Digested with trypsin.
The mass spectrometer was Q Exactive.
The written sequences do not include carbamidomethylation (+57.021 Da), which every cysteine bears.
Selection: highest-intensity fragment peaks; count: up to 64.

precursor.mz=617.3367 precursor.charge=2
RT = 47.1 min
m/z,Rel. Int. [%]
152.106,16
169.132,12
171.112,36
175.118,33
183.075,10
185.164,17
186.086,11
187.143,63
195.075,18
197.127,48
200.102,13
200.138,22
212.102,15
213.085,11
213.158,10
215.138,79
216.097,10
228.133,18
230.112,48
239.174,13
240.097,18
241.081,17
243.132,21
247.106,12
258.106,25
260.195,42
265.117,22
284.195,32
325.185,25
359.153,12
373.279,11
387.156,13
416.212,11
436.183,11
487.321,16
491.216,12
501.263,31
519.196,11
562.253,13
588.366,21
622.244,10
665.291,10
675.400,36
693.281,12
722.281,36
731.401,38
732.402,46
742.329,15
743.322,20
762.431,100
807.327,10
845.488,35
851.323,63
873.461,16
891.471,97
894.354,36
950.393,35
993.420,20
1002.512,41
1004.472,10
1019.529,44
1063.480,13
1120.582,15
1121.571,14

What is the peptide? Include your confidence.
LTQESSTNIIK
Reliability: 99%
Alternatives: none

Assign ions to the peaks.
187.14 = a2, 197.13 = b2-H2O, 200.14 = int NI-CO, 212.10 = int TQ-H2O, 215.14 = b2, 216.10 = int TN, 228.13 = int NI, 230.11 = int TQ, 240.10 = int QE-H2O, 258.11 = int QE, 260.20 = y2, 325.19 = b3-H2O, 359.15 = int TQE, 373.28 = y3, 416.21 = int STNI, 487.32 = y4, 501.26 = y9-H2O^2, 588.37 = y5, 675.40 = y6, 762.43 = y7, 873.46 = y8-H2O, 891.47 = y8, 1002.51 = y9-NH3, 1019.53 = y9, 1120.58 = y10